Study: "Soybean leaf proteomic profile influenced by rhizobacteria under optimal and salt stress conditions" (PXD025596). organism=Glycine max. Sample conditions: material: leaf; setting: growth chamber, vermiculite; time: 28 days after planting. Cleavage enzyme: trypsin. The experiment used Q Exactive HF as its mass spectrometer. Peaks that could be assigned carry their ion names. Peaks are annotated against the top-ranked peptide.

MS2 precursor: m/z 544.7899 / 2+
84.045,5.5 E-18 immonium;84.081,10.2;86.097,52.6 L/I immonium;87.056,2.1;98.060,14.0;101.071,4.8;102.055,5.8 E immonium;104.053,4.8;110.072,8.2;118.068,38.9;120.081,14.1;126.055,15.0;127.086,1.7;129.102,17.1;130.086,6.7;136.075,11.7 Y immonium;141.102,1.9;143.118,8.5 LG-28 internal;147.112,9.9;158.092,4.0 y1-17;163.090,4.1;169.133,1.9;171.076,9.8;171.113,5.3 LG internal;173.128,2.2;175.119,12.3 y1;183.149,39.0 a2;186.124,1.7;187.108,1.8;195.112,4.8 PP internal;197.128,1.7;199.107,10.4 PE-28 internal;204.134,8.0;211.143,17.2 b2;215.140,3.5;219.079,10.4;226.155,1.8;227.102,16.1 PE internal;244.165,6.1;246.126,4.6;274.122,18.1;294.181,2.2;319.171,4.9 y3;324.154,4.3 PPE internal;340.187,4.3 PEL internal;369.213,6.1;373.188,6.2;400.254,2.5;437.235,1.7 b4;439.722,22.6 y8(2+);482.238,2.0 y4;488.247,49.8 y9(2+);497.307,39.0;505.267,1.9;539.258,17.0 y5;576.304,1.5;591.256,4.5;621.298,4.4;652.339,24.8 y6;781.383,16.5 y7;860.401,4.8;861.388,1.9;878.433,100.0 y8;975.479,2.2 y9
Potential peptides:
1. IPPELGYGSR - firm
Molecular formula: C49H77N13O15 | Monoisotopic mass: 1087.5662 Da | Precursor mass error: -0.9 ppm | Matched intensity: 60% | Bonds covered: 8 of 9 | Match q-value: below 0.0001 | Taxon: Glycine max | Precursor neutral mass: 1087.565 Da | Order not shown by the fragments: G8-S9